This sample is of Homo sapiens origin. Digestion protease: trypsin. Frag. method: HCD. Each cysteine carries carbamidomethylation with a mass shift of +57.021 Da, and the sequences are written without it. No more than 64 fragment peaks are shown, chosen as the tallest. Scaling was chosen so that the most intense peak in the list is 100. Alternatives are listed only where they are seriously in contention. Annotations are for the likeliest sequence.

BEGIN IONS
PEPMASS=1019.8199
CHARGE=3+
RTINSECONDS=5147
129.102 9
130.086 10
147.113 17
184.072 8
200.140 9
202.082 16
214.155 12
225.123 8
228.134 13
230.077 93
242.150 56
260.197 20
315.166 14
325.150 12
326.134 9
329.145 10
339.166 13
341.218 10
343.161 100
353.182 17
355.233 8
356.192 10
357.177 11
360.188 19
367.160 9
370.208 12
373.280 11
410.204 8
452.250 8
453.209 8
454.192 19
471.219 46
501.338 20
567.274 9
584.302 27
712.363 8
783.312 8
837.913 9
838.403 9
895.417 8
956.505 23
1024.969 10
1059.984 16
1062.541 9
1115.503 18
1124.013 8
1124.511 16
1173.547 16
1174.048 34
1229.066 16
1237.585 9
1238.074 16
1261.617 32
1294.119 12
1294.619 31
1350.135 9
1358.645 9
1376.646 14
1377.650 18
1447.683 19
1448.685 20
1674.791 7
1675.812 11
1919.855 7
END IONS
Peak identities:
m/z 147.113: y1
m/z 260.197: y2
m/z 373.280: y3
m/z 501.338: y4
m/z 1261.617: y10
m/z 1376.646: y11
m/z 1447.683: y12
m/z 837.913: y14 2+
m/z 895.417: y15 2+
m/z 1059.984: y18 2+
m/z 1124.013: y19 2+
m/z 1173.547: y20 2+
m/z 1237.585: y21 2+
m/z 1294.119: y22 2+
m/z 230.077: b2
m/z 343.161: b3
m/z 471.219: b4
m/z 584.302: b5
m/z 712.363: b6
m/z 129.102: y1-H2O
m/z 130.086: y1-NH3
m/z 1358.645: y11-H2O
m/z 1115.503: y19-NH3 2+
m/z 1229.066: y21-NH3 2+
m/z 325.150: b3-H2O
m/z 326.134: b3-NH3
m/z 453.209: b4-H2O
m/z 454.192: b4-NH3
m/z 567.274: b5-NH3
m/z 202.082: a2
m/z 315.166: a3
m/z 200.140: int. QV-CO
m/z 214.155: int. LQ-CO
m/z 228.134: int. QV
m/z 242.150: int. LQ
m/z 329.145: int. QAE
m/z 341.218: int. LQV
m/z 355.233: int. LQL
m/z 356.192: int. QVQ
m/z 357.177: int. DLQ
m/z 370.208: int. QLQ
m/z 1124.511: y19 2+ M+1
m/z 1174.048: y20 2+ M+1
m/z 1294.619: y22 2+ M+1
m/z 1377.650: y11 M+1
m/z 1448.685: y12 M+1
Candidate: NDLQLQVQAEQ[Deamidated]DNLADAEERCDQLIK, fair, 75%; NDLQLQVQAEQDN[Deamidated]LADAEERCDQLIK, speculative, 20%
Too few site-determining ions to place the modification firmly.
Species: Homo sapiens
Neutral mass: 3056.438 Da